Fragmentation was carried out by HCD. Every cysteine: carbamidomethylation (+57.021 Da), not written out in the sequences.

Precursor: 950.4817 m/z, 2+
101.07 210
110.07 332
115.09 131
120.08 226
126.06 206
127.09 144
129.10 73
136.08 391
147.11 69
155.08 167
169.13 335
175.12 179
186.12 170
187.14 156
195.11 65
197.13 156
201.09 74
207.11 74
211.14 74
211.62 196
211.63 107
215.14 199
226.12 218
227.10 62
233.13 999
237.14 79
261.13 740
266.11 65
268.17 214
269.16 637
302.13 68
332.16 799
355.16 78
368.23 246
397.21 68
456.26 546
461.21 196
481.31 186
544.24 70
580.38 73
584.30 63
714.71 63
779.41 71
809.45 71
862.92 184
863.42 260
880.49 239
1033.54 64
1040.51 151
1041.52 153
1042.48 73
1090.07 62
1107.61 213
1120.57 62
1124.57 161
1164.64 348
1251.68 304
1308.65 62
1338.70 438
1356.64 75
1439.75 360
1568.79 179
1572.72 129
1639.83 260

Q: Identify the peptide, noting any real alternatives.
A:
1) M[Oxidation]IAETSSGGVAANDVIVHI: almost certain, 99%

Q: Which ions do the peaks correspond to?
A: 269.16 y2+ | 368.23 y3+ | 481.31 y4+ | 580.38 y5+ | 809.45 y7+ | 880.49 y8+ | 1107.61 y11+ | 1164.64 y12+ | 1251.68 y13+ | 1338.70 y14+ | 1439.75 y15+ | 1568.79 y16+ | 1639.83 y17+ | 261.13 b2+ | 332.16 b3+ | 461.21 b4+ | 197.13 b2-CH4SO+ | 268.17 b3-CH4SO+ | 397.21 b4-CH4SO+ | 544.24 b5-H2O+ | 233.13 a2+ | 201.09 int AE | 237.14 int VH | 302.13 int AET | 110.07 H immonium

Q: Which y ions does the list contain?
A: y2, y3, y4, y5, y7, y8, y11, y12, y13, y14, y15, y16 and y17.

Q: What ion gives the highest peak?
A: The identity of the m/z 233.13 peak is a2+: the first 2 residues (MI), charge 1+, minus CO.